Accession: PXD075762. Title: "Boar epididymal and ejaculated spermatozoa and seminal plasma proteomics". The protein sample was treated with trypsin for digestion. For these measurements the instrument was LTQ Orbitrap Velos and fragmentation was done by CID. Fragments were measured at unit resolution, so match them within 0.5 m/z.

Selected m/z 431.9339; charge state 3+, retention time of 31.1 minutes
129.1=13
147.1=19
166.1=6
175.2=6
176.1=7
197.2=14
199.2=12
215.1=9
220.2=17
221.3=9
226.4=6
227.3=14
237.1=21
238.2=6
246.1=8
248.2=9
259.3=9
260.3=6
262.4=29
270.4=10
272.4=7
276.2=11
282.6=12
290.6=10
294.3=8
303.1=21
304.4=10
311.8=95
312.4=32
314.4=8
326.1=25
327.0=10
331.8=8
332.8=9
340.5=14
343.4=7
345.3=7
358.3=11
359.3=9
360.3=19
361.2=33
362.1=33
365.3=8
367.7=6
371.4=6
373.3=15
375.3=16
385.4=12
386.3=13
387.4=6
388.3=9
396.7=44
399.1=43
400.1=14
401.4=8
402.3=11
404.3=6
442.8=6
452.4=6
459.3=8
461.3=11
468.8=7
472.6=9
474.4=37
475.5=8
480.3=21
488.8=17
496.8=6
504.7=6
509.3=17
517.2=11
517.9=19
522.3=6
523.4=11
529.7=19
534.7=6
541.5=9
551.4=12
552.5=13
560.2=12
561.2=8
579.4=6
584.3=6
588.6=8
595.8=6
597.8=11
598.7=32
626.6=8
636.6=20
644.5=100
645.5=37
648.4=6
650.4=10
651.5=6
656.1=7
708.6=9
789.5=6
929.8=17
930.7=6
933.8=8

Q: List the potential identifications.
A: VHKDAVGITLIK (high)

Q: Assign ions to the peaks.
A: 129.1 is y(1)-H2O+; 147.1 is y(1)+; 237.1 is b(2)+; 276.2 is b(5)++; 326.1 is b(6)++; 365.3 is b(3)+; 373.3 is y(3)+; 399.1 is y(11)+++ or y(8)-H2O++; 461.3 is b(9)++; 474.4 is y(4)+; 475.5 is y(4)+ iso1; 480.3 is b(4)+; 517.9 is b(10)++; 529.7 is y(10)++; 551.4 is b(5)+; 597.8 is y(11)++; 644.5 is y(6)+; 645.5 is y(6)+ iso1; 650.4 is b(6)+; 929.8 is y(9)+; 930.7 is y(9)+ iso1

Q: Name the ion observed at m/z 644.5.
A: m/z: 644.5 | Ion: y(6)+ | Description: the last 6 residues (GITLIK), charge 1+

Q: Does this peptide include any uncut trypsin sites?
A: Missed cleavages: 1; C-terminal to K3.

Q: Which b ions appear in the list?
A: b2, b3, b4, b5, b6, b9 and b10.

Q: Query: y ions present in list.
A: y1, y3, y4, y6, y9, y10 and y11.